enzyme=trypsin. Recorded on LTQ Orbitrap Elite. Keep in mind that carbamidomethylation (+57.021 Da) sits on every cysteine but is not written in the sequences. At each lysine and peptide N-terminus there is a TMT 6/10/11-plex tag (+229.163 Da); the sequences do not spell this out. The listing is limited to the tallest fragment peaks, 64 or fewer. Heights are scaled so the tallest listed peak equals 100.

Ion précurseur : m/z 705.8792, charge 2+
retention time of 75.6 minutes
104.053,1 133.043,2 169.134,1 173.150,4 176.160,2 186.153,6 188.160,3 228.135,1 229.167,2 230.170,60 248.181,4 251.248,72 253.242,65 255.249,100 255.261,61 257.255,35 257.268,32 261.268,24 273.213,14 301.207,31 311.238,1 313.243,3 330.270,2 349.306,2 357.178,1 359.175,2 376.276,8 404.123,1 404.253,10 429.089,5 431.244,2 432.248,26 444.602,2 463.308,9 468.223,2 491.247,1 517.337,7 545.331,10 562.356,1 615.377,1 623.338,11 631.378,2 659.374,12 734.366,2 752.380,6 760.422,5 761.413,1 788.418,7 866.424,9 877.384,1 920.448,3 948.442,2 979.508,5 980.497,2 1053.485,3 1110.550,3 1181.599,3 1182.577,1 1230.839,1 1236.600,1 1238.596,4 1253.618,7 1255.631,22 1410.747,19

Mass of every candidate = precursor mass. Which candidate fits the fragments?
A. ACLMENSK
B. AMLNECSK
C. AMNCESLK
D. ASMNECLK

Answer: B

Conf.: 0.99
Fragment annotation:
104.053 immonium M
133.043 immonium C(cam)
230.170 intact tag
273.213 a1
301.207 b1
357.178 int(LNE)
359.175 int(MLN)
376.276 y1
404.123 int(NEC)
404.253 a2
432.248 b2
463.308 y2
517.337 a3
545.331 b3
623.338 y3
631.378 a4
659.374 b4
734.366 y4-H2O
752.380 y4
760.422 a5
788.418 b5
866.424 y5
920.448 a6
948.442 b6
979.508 y6
1110.550 y7
1410.747 precursor